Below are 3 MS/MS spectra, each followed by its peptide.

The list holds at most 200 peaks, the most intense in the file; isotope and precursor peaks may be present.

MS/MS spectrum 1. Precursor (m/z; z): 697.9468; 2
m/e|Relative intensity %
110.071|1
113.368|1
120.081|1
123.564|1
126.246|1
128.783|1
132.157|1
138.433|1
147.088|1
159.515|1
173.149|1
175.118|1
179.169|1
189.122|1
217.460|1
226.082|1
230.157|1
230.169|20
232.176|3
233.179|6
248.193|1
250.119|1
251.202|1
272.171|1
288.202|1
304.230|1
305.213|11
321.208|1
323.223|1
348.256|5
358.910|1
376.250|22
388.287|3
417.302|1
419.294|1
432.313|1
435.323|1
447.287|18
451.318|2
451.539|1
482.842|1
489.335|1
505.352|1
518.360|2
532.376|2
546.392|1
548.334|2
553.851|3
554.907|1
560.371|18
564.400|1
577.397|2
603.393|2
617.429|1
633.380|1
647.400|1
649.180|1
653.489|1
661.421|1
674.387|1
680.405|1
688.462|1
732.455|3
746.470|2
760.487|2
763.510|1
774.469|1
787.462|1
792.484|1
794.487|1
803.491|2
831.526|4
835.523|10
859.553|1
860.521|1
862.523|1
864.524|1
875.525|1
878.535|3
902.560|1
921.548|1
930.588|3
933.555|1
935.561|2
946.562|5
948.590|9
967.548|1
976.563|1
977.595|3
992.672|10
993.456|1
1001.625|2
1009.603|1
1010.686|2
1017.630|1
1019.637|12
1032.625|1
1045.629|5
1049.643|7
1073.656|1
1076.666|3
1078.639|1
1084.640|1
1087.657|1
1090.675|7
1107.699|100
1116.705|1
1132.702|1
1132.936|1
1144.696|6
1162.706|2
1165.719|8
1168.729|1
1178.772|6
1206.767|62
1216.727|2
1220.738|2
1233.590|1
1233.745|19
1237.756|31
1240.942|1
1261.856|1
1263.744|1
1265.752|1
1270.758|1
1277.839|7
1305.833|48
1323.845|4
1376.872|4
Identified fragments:
mz,ion
189.122,y2
835.523,y5
1019.637,y7
376.250,b1
447.287,b2
560.371,b3
992.672,b4
1107.699,b5
1206.767,b6
1305.833,b7
930.588,y6-H2O
1001.625,y7-H2O
1090.675,b5-NH3
348.256,a1
419.294,a2
532.376,a3
1178.772,a6
1277.839,a7
546.392,int LK(tmtpro)
548.334,int K(tmtpro)D
617.429,int ALK(tmtpro)
647.400,int K(tmtpro)DV
661.421,int LK(tmtpro)D
732.455,int ALK(tmtpro)D
746.470,int K(tmtpro)DVV
760.487,int LK(tmtpro)DV
305.213,cleaved tag
Leading candidate: (tmtpro)-AALK(tmtpro)DVVA (near certain, 99%)
Precursor mass error: +0.0 ppm; Explained intensity: 62%

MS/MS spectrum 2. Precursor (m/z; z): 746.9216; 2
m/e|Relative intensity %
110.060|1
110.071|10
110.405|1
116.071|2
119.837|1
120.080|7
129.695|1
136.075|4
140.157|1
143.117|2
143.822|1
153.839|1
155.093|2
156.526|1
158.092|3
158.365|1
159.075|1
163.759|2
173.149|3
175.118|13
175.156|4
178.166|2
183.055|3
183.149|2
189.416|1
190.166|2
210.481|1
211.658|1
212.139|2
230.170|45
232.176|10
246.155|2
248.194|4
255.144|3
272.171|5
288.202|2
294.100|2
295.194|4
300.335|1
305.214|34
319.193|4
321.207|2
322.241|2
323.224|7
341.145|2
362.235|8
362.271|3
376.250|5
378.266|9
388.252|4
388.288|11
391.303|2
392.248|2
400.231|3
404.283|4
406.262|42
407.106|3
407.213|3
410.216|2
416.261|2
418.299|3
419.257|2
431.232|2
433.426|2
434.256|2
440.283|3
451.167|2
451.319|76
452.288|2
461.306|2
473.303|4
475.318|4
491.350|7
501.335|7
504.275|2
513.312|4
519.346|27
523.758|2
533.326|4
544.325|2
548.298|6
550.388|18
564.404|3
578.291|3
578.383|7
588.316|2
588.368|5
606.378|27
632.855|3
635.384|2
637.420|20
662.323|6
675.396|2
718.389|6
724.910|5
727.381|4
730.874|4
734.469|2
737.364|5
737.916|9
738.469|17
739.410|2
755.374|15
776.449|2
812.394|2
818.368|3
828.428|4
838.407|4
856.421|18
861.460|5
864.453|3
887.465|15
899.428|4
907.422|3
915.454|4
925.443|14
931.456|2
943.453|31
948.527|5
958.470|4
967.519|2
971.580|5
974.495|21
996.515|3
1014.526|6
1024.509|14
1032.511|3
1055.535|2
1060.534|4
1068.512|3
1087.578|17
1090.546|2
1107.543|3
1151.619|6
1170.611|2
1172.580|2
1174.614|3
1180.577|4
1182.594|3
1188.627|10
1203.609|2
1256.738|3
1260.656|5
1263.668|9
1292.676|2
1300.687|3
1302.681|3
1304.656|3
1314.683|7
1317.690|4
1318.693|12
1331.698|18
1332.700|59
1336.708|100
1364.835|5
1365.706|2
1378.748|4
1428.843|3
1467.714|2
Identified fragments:
mz,ion
451.319,y1
550.388,y2
637.420,y3
738.469,y4
887.465,y5
974.495,y6
1087.578,y7
406.262,b1
519.346,b2
606.378,b3
755.374,b4
856.421,b5
943.453,b6
501.335,b2-H2O
588.368,b3-H2O
737.364,b4-H2O
838.407,b5-H2O
925.443,b6-H2O
1024.509,b7-H2O
378.266,a1
491.350,a2
578.383,a3
727.381,a4
828.428,a5
915.454,a6
737.916,precursor-H2O++
451.167,int LSC[+45.9877]T
305.214,cleaved tag
Leading candidate: [+304.2071]-TLSC[+45.9877]TSVK[+304.2071] (very likely, 90%)

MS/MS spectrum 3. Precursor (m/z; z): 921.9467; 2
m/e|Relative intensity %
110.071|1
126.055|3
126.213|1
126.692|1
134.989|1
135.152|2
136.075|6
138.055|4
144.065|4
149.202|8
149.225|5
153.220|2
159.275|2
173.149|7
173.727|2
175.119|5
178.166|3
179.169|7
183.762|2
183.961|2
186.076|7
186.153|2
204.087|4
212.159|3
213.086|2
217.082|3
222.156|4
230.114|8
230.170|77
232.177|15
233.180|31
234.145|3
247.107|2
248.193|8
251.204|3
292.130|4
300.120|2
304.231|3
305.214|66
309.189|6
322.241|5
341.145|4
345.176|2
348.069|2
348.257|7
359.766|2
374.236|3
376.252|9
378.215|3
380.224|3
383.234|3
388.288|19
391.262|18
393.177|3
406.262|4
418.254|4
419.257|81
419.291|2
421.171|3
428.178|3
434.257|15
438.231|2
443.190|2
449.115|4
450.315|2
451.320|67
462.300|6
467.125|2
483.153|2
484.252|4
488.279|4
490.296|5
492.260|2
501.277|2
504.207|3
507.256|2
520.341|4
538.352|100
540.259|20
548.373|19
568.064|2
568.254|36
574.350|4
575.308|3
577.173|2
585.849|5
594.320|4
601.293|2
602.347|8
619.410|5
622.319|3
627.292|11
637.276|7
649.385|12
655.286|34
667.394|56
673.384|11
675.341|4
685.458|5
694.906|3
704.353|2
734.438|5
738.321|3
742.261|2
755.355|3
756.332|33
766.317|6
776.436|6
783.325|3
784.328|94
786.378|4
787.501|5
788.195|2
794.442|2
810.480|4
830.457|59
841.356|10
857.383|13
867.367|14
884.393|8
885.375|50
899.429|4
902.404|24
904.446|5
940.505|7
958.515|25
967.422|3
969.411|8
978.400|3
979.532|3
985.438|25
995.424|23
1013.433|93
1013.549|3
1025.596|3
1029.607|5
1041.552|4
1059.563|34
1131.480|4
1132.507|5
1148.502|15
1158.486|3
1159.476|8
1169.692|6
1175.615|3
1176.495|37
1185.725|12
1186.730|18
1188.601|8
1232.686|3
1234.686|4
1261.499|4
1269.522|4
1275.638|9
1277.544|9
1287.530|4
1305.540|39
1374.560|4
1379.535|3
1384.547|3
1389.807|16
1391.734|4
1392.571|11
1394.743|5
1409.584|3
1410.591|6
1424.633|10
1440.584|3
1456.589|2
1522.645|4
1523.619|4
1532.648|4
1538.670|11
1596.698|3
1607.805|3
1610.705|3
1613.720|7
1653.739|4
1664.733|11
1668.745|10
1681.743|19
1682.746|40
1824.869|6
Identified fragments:
mz,ion
451.320,y1
538.352,y2
667.394,y3
830.457,y4
958.515,y5
1059.563,y6
1188.601,y7
1275.638,y8
1424.633,y9
419.257,b1
568.254,b2
655.286,b3
784.328,b4
885.375,b5
1013.433,b6
1176.495,b7
1305.540,b8
1392.571,b9
520.341,y2-H2O
649.385,y3-H2O
940.505,y5-H2O
1041.552,y6-H2O
637.276,b3-H2O
766.317,b4-H2O
867.367,b5-H2O
995.424,b6-H2O
1158.486,b7-H2O
1159.476,b7-NH3
1287.530,b8-H2O
1374.560,b9-H2O
391.262,a1
540.259,a2
627.292,a3
756.332,a4
857.383,a5
985.438,a6
1148.502,a7
1277.544,a8
217.082,int SE
230.114,int TQ
292.130,int QY
393.177,int TQY
421.171,int QYE
467.125,int C[+45.9877]SET
136.075,imm. Y
305.214,cleaved tag
135.152,reporter
Leading candidate: [+304.2071]-NC[+45.9877]SETQYESK[+304.2071] (very likely, 90%)

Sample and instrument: Taxon: Mus musculus. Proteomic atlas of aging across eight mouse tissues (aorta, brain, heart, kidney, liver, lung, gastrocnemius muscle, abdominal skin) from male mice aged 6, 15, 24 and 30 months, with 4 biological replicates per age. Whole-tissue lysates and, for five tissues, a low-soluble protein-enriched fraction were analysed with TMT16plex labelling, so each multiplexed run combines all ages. The digestion used trypsin. Data were collected on Orbitrap Fusion Lumos.